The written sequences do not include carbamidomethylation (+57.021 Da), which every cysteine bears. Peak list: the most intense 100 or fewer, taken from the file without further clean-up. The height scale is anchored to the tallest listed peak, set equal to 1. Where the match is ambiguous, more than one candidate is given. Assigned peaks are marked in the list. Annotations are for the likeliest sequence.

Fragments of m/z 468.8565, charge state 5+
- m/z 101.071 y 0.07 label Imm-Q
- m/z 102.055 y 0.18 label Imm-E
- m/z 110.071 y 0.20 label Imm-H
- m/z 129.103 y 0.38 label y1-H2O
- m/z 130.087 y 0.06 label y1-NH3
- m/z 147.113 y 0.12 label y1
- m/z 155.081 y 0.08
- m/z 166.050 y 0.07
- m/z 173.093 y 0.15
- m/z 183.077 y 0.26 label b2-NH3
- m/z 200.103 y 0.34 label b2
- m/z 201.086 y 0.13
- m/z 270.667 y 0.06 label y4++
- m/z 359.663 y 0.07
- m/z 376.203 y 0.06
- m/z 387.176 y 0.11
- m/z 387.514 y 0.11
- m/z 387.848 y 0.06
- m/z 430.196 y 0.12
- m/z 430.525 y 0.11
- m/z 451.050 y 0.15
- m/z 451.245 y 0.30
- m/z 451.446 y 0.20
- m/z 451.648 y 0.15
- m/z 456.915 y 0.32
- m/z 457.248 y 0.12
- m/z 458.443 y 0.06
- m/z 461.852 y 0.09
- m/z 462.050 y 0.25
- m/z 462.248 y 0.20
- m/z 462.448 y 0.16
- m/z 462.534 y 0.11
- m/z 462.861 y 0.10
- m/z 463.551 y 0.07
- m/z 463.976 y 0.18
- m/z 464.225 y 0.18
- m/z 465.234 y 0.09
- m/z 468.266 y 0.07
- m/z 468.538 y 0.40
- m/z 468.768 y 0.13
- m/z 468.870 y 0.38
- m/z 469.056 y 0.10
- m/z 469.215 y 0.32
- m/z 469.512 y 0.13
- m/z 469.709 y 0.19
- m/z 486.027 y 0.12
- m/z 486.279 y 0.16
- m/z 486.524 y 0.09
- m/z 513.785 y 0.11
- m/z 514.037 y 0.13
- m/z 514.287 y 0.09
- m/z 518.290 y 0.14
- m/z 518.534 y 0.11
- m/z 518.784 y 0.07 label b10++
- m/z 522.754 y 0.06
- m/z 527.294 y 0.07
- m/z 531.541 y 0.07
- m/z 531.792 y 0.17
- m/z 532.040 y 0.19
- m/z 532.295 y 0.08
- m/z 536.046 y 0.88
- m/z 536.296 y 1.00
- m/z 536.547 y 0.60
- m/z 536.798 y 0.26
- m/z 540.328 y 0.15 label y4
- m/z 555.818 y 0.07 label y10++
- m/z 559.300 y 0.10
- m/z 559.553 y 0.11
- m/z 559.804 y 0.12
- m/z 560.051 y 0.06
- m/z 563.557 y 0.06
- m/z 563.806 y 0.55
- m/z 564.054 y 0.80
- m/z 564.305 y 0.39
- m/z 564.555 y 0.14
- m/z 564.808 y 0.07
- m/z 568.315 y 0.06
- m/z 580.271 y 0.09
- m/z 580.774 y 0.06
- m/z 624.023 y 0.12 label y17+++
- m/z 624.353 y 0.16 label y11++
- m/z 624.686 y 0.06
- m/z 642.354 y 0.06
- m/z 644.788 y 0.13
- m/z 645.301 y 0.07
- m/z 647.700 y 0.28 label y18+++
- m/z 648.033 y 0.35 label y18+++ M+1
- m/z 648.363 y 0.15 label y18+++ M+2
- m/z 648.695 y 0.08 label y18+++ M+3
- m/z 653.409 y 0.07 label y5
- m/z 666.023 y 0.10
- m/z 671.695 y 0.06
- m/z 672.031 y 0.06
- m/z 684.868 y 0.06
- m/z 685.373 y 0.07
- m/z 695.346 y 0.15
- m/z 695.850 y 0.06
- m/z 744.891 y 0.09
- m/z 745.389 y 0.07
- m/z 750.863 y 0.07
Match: AQAEASKRPPGHGATEVLHQKK (prob. 0.99)
Modifications: none
Elemental formula: C100H166N34O31
Monoisotopic mass: 2339.2458 Da
Error: +0.1 ppm
Intensity explained: 19%
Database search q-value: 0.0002
Measured neutral mass: 2339.246 Da
Order not shown by the fragments: A1-Q2, A3-E4, S6-P10, G13-V17, H19-K21

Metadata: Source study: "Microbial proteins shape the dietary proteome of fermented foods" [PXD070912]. Recorded for this sample: material: tempeh; extract: SDS lysate, S-Trap tryptic peptides. The proteins were cleaved with trypsin. Setup: Orbitrap Exploris 480, HCD.